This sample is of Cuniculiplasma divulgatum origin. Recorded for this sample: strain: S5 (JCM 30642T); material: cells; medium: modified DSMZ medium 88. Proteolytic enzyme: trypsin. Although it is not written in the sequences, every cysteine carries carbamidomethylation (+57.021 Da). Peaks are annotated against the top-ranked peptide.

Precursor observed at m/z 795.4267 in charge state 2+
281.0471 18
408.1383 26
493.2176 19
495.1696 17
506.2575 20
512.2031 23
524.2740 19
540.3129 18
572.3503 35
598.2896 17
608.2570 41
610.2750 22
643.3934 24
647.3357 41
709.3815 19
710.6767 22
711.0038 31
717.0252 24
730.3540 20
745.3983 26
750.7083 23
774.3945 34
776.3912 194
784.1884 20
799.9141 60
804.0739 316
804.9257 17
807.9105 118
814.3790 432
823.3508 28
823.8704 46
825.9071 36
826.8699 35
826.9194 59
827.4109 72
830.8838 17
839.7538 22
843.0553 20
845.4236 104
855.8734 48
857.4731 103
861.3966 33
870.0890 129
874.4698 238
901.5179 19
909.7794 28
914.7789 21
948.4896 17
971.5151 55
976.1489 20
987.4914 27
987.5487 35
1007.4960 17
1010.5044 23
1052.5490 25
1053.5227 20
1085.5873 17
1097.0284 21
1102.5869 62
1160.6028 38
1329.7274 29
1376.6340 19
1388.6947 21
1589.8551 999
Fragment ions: 506.26 -> b5, 857.47 -> y9, 971.52 -> y10, 1329.73 -> y14, 1589.86 -> prec
Best match: LFSSALNPGDTAGVLK
Estimated probability: 0.60
Other possibilities: something unlisted (prob. 0.40)
Precursor neutral mass: 1588.839 Da